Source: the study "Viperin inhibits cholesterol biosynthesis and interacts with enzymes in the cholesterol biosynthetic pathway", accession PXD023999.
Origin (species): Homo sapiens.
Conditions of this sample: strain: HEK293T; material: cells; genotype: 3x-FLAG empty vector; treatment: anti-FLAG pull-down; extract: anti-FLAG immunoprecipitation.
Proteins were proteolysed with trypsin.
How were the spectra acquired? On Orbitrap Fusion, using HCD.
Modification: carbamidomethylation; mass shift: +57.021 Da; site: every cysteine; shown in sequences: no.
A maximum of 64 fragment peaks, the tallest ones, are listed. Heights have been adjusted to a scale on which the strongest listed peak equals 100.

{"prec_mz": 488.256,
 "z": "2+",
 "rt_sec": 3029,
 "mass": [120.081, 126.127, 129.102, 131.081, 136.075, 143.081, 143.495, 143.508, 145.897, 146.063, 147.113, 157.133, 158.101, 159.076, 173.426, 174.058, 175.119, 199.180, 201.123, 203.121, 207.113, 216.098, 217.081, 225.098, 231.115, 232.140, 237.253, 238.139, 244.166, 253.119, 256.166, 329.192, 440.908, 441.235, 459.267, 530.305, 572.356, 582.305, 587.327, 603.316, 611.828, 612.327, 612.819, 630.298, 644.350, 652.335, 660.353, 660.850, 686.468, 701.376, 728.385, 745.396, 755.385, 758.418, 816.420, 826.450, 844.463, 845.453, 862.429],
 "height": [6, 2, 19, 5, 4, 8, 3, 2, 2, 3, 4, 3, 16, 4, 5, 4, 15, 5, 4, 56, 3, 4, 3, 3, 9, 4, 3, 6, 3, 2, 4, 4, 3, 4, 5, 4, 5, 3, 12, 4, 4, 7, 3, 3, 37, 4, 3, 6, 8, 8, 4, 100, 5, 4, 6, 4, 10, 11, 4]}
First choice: MVTGGANLGR
Probability: 0.99
Elemental formula: C39H70N14O13S; Backbone bonds with an ion: 8 of 9; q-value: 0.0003; Protein's organism: Homo sapiens; Termini: one end was not made by the enzyme; Order not shown by the fragments: N7-L8
Fragment matches: y8 = 745.40; a2 = 203.12; y7 = 644.35; y1 = 175.12; y6 = 587.33; y9 = 844.46; b2 = 231.12; internal TG-CO = 131.08; y4 = 459.27; internal TG = 159.08; y2 = 232.14; internal TGG = 216.10; y9-H2O = 826.45; internal VT = 201.12; y5 = 530.31